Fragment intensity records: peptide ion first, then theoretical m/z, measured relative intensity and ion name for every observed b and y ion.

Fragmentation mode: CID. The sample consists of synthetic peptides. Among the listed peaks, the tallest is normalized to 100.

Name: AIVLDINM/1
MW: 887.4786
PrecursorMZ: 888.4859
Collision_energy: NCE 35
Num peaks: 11
264.101 1 y2
284.197 3 b3
377.185 2 y3
397.281 7 b4
492.212 4 y4
512.308 56 b5
605.296 17 y5
625.392 100 b6
704.365 18 y6
739.435 43 b7
817.449 2 y7

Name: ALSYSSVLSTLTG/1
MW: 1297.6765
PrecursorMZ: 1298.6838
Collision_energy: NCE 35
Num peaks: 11
591.335 6 y6
690.403 26 y7
708.356 13 b7
777.435 6 y8
821.440 26 b8
864.467 2 y9
908.472 9 b9
1009.520 20 b10
1114.563 4 y11
1122.604 41 b11
1223.652 100 b12

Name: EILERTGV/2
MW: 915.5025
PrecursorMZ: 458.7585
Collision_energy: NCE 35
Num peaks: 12
175.108 8 y2
243.134 27 b2
276.155 13 y3
337.695 100 y6++
356.218 3 b3
400.219 2 b7++
432.257 70 y4
561.299 55 y5
641.362 1 b5
674.383 33 y6
742.409 1 b6
799.431 2 b7

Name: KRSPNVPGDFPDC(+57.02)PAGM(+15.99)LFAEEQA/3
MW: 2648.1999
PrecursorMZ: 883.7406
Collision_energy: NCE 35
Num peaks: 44
285.203 1 b2
292.169 3 b5++
341.703 20 b6++
347.156 3 y3
372.235 1 b3
390.230 1 b7++
418.741 3 b8++
469.288 4 b4
476.199 18 y4
547.236 8 y5
549.788 30 b10++
583.331 9 b5
598.315 7 b11++
655.828 47 b12++
682.399 54 b6
694.304 8 y6
735.843 33 b13++
779.452 5 b7
784.370 13 b14++
807.388 14 y7
819.888 28 b15++
836.474 3 b8
848.399 49 b16++
921.917 28 b17++
951.501 11 b9
954.424 3 y8
978.459 41 b18++
1011.445 11 y9
1051.993 78 b19++
1082.482 3 y10
1087.511 75 b20++
1098.569 4 b10
1152.033 100 b21++
1179.535 16 y11
1216.554 87 b22++
1261.060 1 y23++
1280.583 4 b23++
1310.649 3 b12
1339.566 7 y12
1454.593 3 y13
1551.645 9 y14
1638.769 3 b15
1698.714 5 y15
1967.815 4 y18

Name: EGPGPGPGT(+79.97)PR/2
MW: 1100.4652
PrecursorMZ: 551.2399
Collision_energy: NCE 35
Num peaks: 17
175.119 2 y1
272.172 44 y2
332.644 4 y6++
341.146 3 b4
381.171 40 y7++
409.681 7 y8++
438.198 1 b5
453.186 4 y3
458.208 100 y9++
486.719 3 y10++
495.220 3 b6
510.207 5 y4
607.260 31 y5
664.281 9 y6
761.334 25 y7
818.356 3 y8
830.308 4 b9

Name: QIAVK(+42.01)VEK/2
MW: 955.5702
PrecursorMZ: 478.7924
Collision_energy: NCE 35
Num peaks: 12
147.113 2 y1
242.150 7 b2
276.155 7 y2
313.187 1 b3
322.703 3 y5++
358.221 20 y6++
375.224 16 y3
412.255 3 b4
545.329 100 y4
644.398 13 y5
715.435 28 y6
810.472 2 b7

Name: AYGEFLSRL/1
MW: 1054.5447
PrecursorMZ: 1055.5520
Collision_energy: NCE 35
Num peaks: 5
568.240 5 b5
635.388 100 y5
681.324 14 b6
821.452 14 y7
924.457 77 b8

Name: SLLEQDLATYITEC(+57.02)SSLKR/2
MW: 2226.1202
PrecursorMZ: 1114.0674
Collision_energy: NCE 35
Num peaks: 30
443.250 3 b4
503.330 3 y4
590.362 6 y5
628.819 3 y10++
679.343 3 y11++
686.336 9 b6
714.861 6 y12++
750.393 26 y6
771.403 15 y13++
799.420 6 b7
828.917 9 y14++
870.457 9 b8
879.435 26 y7
892.946 32 y15++
957.467 24 y16++
971.504 15 b9
980.483 100 y8
1014.009 32 y17++
1027.012 6 b18++
1070.551 26 y18++
1093.567 68 y9
1134.568 12 b10
1247.652 6 b11
1256.630 68 y10
1357.678 94 y11
1428.715 74 y12
1477.742 3 b13
1541.799 41 y13
1656.826 15 y14
1784.885 9 y15

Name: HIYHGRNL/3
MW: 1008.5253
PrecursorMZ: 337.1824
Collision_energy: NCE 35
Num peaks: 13
132.102 2 y1
251.150 16 b2
276.140 53 b4++
298.667 33 y5++
304.651 6 b5++
380.198 24 y6++
382.701 5 b6++
402.246 6 y3
414.214 22 b3
436.741 45 y7++
439.723 26 b7++
459.267 100 y4
596.326 3 y5